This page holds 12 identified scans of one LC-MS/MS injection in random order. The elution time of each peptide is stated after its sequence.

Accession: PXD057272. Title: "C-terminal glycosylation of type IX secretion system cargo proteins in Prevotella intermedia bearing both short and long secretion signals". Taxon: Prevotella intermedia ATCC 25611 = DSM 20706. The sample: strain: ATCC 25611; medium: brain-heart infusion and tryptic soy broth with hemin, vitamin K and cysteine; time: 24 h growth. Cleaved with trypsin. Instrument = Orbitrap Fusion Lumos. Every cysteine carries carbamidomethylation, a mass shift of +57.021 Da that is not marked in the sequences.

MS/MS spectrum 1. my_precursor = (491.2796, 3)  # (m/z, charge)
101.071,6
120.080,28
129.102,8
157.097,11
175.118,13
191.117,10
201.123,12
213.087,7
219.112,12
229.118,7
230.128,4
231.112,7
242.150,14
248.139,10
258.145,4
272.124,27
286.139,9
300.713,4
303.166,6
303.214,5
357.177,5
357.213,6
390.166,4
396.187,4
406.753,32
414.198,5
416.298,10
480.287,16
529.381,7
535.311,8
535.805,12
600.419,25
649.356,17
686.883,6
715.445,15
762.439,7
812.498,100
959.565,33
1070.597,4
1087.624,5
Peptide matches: {"VGDLQFPDALLKR": "99%"}
Ion assignments:
| m/z | ion |
|---|---|
| 175.118 | y1 |
| 303.214 | y2 |
| 416.298 | y3 |
| 529.381 | y4 |
| 600.419 | y5 |
| 300.713 | y5^2 |
| 715.445 | y6 |
| 812.498 | y7 |
| 406.753 | y7^2 |
| 959.565 | y8 |
| 480.287 | y8^2 |
| 1087.624 | y9 |
| 686.883 | y12^2 |
| 157.097 | b2 |
| 272.124 | b3 |
| 649.356 | b12^2 |
| 1070.597 | y9-17 |
| 535.311 | y9-18^2 |
| 535.805 | y9-17^2 |
| 129.102 | a2 |
| 201.123 | int(DL-28) |
| 213.087 | int(PD) |
| 229.118 | int(DL) |
| 242.150 | int(LQ) |
| 286.139 | int(GDL) |
| 357.177 | int(DLQ) |
| 414.198 | int(GDLQ) |
| 101.071 | imm Q |
| 120.080 | imm F |
RT (min): 42.4

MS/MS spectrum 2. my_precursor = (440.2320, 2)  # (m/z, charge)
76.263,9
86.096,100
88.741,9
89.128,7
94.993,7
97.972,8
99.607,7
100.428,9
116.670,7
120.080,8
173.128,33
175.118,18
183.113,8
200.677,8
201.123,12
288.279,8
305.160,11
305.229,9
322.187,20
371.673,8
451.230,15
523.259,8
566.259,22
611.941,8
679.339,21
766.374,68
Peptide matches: {"ISLDEFR": "99%"}
Ion assignments:
| m/z | ion |
|---|---|
| 175.118 | y1 |
| 322.187 | y2 |
| 451.230 | y3 |
| 566.259 | y4 |
| 679.339 | y5 |
| 766.374 | y6 |
| 201.123 | b2 |
| 305.160 | y2-17 |
| 183.113 | b2-18 |
| 173.128 | a2 |
| 86.096 | imm L/I |
| 120.080 | imm F |
RT (min): 37.1

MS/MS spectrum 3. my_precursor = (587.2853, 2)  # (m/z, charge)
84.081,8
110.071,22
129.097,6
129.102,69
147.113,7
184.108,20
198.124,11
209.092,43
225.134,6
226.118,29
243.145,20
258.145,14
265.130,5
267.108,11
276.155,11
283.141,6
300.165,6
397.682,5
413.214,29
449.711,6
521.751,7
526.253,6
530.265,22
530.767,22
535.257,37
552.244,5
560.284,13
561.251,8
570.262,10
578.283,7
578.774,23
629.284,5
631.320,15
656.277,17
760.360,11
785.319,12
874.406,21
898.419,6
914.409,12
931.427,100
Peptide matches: {"NKGNEAFHEK": "99%"}
Ion assignments:
| m/z | ion |
|---|---|
| 147.113 | y1 |
| 276.155 | y2 |
| 413.214 | y3 |
| 560.284 | y4 |
| 631.320 | y5 |
| 760.360 | y6 |
| 874.406 | y7 |
| 931.427 | y8 |
| 530.265 | y9^2 |
| 243.145 | b2 |
| 300.165 | b3 |
| 898.419 | b8 |
| 449.711 | b8^2 |
| 129.102 | y1-18 |
| 258.145 | y2-18 |
| 521.751 | y9-17^2 |
| 225.134 | b2-18 |
| 226.118 | b2-17 |
| 283.141 | b3-17 |
| 578.283 | precursor-18^2 |
| 578.774 | precursor-17^2 |
| 267.108 | int(HE) |
| 84.081 | imm K-17 |
| 110.071 | imm H |
| 530.767 | y9^2 13C |
RT (min): 17.5

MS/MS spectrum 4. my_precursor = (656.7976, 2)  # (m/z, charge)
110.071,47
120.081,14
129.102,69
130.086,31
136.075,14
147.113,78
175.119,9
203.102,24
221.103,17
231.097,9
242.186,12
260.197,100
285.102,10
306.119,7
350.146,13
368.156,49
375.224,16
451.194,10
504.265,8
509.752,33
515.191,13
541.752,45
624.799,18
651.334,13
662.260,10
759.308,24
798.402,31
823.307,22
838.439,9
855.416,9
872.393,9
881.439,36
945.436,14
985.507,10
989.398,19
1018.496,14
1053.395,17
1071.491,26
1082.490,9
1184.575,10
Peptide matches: {"TEHM(ox)FFEDLK": "99%"}
Ion assignments:
| m/z | ion |
|---|---|
| 147.113 | y1 |
| 260.197 | y2 |
| 375.224 | y3 |
| 504.265 | y4 |
| 651.334 | y5 |
| 798.402 | y6 |
| 945.436 | y7 |
| 1082.490 | y8 |
| 541.752 | y8^2 |
| 231.097 | b2 |
| 368.156 | b3 |
| 515.191 | b4 |
| 662.260 | b5 |
| 1053.395 | b8 |
| 129.102 | y1-18 |
| 130.086 | y1-17 |
| 242.186 | y2-18 |
| 881.439 | y7-64 |
| 1018.496 | y8-64 |
| 509.752 | y8-64^2 |
| 350.146 | b3-18 |
| 451.194 | b4-64 |
| 989.398 | b8-64 |
| 203.102 | a2 |
| 624.799 | precursor-64^2 |
| 285.102 | int(HM(ox)) |
| 110.071 | imm H |
| 120.081 | imm F |
RT (min): 36.1

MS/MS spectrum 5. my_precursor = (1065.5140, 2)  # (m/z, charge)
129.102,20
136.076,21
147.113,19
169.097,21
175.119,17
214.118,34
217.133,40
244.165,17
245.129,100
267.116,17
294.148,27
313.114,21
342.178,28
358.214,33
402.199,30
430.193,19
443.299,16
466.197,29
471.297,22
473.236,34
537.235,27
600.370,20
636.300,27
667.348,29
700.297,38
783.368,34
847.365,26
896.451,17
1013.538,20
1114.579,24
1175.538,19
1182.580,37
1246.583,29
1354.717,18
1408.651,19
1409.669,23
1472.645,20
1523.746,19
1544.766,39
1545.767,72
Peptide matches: {"VNSEINNIANTLFYAGDM(ox)K": "99%"}
Ion assignments:
| m/z | ion |
|---|---|
| 147.113 | y1 |
| 294.148 | y2 |
| 466.197 | y4 |
| 537.235 | y5 |
| 700.297 | y6 |
| 847.365 | y7 |
| 1175.538 | y10 |
| 1246.583 | y11 |
| 214.118 | b2 |
| 430.193 | b4 |
| 129.102 | y1-18 |
| 473.236 | y5-64 |
| 636.300 | y6-64 |
| 783.368 | y7-64 |
| 896.451 | y8-64 |
| 1182.580 | y11-64 |
| 1523.746 | y14-64 |
| 402.199 | a4 |
| 342.178 | int(INN) |
| 136.076 | imm Y |
RT (min): 49.9

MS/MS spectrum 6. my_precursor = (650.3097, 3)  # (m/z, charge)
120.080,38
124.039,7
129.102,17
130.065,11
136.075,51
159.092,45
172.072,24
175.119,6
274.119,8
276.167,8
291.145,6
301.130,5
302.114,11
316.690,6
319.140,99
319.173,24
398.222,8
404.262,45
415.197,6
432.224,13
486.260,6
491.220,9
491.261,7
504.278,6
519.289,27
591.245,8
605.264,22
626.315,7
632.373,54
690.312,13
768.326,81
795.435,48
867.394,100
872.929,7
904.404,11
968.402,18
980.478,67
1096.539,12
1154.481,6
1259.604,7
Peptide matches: {"GM(ox)KEEVYDWYLDTRK": "99%"}
Ion assignments:
| m/z | ion |
|---|---|
| 404.262 | y3 |
| 519.289 | y4 |
| 632.373 | y5 |
| 316.690 | y5^2 |
| 795.435 | y6 |
| 398.222 | y6^2 |
| 491.261 | y7^2 |
| 1096.539 | y8 |
| 1259.604 | y9 |
| 872.929 | y13^2 |
| 591.245 | b5 |
| 690.312 | b6 |
| 968.402 | b8 |
| 1154.481 | b9 |
| 129.102 | y1-18 |
| 626.315 | b6-64 |
| 904.404 | b8-64 |
| 136.075 | imm Y |
| 159.092 | imm W |
Likely interfering peptide: NGFIVYNGDGSR, 2+, precursor 649.81. Ions: b2 172.072, y1 175.119, b3 319.140, y3 319.173, b4 432.224, y5 491.220, y6 605.264, y7 768.326, y8 867.394, y9 980.478
RT (min): 33.2

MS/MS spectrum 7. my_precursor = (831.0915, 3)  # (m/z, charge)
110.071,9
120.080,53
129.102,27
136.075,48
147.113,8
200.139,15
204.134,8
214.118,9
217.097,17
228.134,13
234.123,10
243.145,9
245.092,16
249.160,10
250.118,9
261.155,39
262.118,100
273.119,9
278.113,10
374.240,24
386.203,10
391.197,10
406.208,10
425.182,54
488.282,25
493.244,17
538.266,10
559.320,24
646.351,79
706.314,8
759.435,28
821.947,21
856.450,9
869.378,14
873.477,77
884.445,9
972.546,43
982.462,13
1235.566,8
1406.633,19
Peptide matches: {"FNYIYNKYEGNIVNISANIGGK": "99%"}
Ion assignments:
| m/z | ion |
|---|---|
| 147.113 | y1 |
| 204.134 | y2 |
| 261.155 | y3 |
| 374.240 | y4 |
| 488.282 | y5 |
| 559.320 | y6 |
| 646.351 | y7 |
| 759.435 | y8 |
| 873.477 | y9 |
| 972.546 | y10 |
| 262.118 | b2 |
| 425.182 | b3 |
| 538.266 | b4 |
| 1235.566 | b9 |
| 1406.633 | b11 |
| 129.102 | y1-18 |
| 243.145 | y3-18 |
| 856.450 | y9-17 |
| 245.092 | b2-17 |
| 234.123 | a2 |
| 200.139 | int(NI-28) |
| 214.118 | int(VN) |
| 228.134 | int(NI) |
| 250.118 | int(NY-28) |
| 273.119 | int(SAN) |
| 278.113 | int(NY) |
| 386.203 | int(NISA) |
| 391.197 | int(NYI) |
| 406.208 | int(YNK) |
| 120.080 | imm F |
| 136.075 | imm Y |
RT (min): 43.3

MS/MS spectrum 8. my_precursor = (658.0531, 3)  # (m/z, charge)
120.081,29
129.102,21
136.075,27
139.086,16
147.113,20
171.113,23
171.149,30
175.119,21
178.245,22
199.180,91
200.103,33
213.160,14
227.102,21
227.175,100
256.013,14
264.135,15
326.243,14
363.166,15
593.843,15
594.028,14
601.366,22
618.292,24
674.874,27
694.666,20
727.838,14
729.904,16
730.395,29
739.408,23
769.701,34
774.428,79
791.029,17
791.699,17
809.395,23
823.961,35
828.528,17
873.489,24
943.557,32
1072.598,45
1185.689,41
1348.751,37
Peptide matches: {"LLVVAQYIEDVKELLAR": "99%"}
Ion assignments:
| m/z | ion |
|---|---|
| 175.119 | y1 |
| 601.366 | y5 |
| 828.528 | y7 |
| 943.557 | y8 |
| 1072.598 | y9 |
| 1185.689 | y10 |
| 1348.751 | y11 |
| 674.874 | y11^2 |
| 774.428 | y13^2 |
| 823.961 | y14^2 |
| 873.489 | y15^2 |
| 227.175 | b2 |
| 326.243 | b3 |
| 729.904 | y12-18^2 |
| 730.395 | y12-17^2 |
| 199.180 | a2 |
| 171.113 | int(VA) |
| 200.103 | int(AQ) |
| 213.160 | int(LV) |
| 363.166 | int(AQY) |
| 136.075 | imm Y |
RT (min): 60.2

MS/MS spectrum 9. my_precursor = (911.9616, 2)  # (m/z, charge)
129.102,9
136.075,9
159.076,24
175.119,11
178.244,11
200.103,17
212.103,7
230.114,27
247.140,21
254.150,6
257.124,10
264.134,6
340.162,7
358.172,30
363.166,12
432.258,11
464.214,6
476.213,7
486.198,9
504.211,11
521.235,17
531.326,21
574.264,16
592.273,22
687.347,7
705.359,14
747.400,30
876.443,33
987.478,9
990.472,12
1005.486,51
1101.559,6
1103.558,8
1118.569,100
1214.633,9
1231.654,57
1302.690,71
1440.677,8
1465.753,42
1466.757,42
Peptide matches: {"TGAQYAILEESEVREK": "99%"}
Ion assignments:
| m/z | ion |
|---|---|
| 432.258 | y3 |
| 531.326 | y4 |
| 747.400 | y6 |
| 876.443 | y7 |
| 1005.486 | y8 |
| 1118.569 | y9 |
| 1231.654 | y10 |
| 1302.690 | y11 |
| 1465.753 | y12 |
| 159.076 | b2 |
| 230.114 | b3 |
| 358.172 | b4 |
| 521.235 | b5 |
| 592.273 | b6 |
| 705.359 | b7 |
| 129.102 | y1-18 |
| 987.478 | y8-18 |
| 1214.633 | y10-17 |
| 212.103 | b3-18 |
| 340.162 | b4-18 |
| 504.211 | b5-17 |
| 574.264 | b6-18 |
| 687.347 | b7-18 |
| 200.103 | int(AQ) |
| 257.124 | int(GAQ) |
| 363.166 | int(AQY) |
| 136.075 | imm Y |
| 1466.757 | y12 13C |
RT (min): 32.3

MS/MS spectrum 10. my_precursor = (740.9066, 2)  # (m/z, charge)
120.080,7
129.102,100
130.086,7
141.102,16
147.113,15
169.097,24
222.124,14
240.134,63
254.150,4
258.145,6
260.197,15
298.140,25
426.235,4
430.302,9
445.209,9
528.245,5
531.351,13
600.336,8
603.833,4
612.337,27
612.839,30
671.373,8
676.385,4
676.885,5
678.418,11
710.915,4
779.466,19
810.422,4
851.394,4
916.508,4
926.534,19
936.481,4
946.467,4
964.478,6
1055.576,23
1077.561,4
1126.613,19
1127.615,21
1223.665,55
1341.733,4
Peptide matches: {"EKPAEFTFTGLLK": "99%"}
Ion assignments:
| m/z | ion |
|---|---|
| 147.113 | y1 |
| 260.197 | y2 |
| 430.302 | y4 |
| 531.351 | y5 |
| 678.418 | y6 |
| 779.466 | y7 |
| 926.534 | y8 |
| 1055.576 | y9 |
| 1126.613 | y10 |
| 1223.665 | y11 |
| 612.337 | y11^2 |
| 676.385 | y12^2 |
| 258.145 | b2 |
| 426.235 | b4 |
| 129.102 | y1-18 |
| 130.086 | y1-17 |
| 240.134 | b2-18 |
| 141.102 | int(PA-28) |
| 169.097 | int(PA) |
| 298.140 | int(PAE) |
| 445.209 | int(PAEF) |
| 120.080 | imm F |
| 612.839 | y11^2 13C |
| 676.885 | y12^2 13C |
| 1127.615 | y10 13C |
RT (min): 41.8

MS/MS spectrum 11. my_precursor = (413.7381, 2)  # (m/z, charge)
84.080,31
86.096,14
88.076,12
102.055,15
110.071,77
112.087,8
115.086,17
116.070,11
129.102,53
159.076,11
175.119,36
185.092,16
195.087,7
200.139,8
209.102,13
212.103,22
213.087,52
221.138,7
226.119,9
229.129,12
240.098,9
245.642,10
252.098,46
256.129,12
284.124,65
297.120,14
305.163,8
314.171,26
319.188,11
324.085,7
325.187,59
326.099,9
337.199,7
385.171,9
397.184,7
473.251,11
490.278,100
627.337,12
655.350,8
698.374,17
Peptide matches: {"KAHPAFR": "99%"}
Ion assignments:
| m/z | ion |
|---|---|
| 175.119 | y1 |
| 490.278 | y4 |
| 245.642 | y4^2 |
| 627.337 | y5 |
| 314.171 | y5^2 |
| 698.374 | y6 |
| 200.139 | b2 |
| 337.199 | b3 |
| 305.163 | y2-17 |
| 473.251 | y4-17 |
| 319.188 | b3-18 |
| 84.080 | imm K-17 |
| 110.071 | imm H |
| 112.087 | imm R-17 |
RT (min): 17.9

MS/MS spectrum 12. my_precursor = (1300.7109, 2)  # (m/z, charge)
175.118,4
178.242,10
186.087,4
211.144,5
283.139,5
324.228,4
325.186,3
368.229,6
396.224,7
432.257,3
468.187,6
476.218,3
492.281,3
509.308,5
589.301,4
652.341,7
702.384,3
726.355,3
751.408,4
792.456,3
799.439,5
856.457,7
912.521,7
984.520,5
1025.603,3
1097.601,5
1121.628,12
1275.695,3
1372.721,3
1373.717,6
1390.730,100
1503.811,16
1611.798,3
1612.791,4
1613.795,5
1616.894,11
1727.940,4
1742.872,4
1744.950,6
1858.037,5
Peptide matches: {"ANPLLSM(ox)LQLIPGDALSVVGYASVR": "99%"}
Ion assignments:
| m/z | ion |
|---|---|
| 175.118 | y1 |
| 432.257 | y4 |
| 652.341 | y6 |
| 751.408 | y7 |
| 1121.628 | y11 |
| 1390.730 | y14 |
| 1503.811 | y15 |
| 1616.894 | y16 |
| 1744.950 | y17 |
| 1858.037 | y18 |
| 186.087 | b2 |
| 283.139 | b3 |
| 396.224 | b4 |
| 509.308 | b5 |
| 856.457 | b8 |
| 984.520 | b9 |
| 1097.601 | b10 |
| 1372.721 | y14-18 |
| 1727.940 | y17-17 |
| 492.281 | b5-17 |
| 792.456 | b8-64 |
| 368.229 | a4 |
| 211.144 | int(PL) |
| 324.228 | int(PLL) |
| 325.186 | int(NPL) |
| 476.218 | int(SM(ox)LQ) |
RT (min): 62.7